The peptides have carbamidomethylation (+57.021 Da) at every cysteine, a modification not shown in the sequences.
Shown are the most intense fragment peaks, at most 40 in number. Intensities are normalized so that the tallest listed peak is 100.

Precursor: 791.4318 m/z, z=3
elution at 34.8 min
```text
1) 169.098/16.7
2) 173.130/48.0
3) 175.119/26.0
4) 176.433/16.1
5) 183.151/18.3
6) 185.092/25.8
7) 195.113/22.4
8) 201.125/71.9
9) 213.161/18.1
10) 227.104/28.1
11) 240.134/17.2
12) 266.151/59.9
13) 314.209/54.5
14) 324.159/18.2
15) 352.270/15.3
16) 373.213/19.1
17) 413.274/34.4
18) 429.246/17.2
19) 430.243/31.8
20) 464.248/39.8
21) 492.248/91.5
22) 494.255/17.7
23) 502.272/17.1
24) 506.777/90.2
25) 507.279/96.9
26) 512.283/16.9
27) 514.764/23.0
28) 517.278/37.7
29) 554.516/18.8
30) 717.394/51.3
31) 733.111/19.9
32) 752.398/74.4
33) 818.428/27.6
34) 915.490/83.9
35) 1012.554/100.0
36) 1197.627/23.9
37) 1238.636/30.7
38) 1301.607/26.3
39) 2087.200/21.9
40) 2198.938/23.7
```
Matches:
#1 SLLVLDEVPPAPEPPTSISPASR (confidence 0.99)
Calculated mass: 2371.2635 Da | Mass error: +4.2 ppm | Matched intensity: 76% | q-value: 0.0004 | Precursor neutral mass: 2371.274 Da | Residues the ladder does not order: S1-L2, L5-V8, P9-A11, P12-E13, S17-I18, P20-S22
Ions assigned:
int. PA	169.098
a2	173.130
y1	175.119
int. SP	185.092
int. PP	195.113
b2	201.125
int. LV	213.161
int. PE	227.104
int. PPA	266.151
b3	314.209
int. PEP	324.159
b4	413.274
y4	430.243
int. PPAPE	492.248
y10++	506.777
y10++ isotope	507.279
y5	517.278
y7	717.394
y15++	752.398
y8	818.428
y9	915.490
y10	1012.554
y12	1238.636

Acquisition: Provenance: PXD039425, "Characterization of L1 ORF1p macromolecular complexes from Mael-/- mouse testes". The sample is from Mus musculus. Protein cleavage by trypsin. Precursors were fragmented using HCD; instrument: Q Exactive.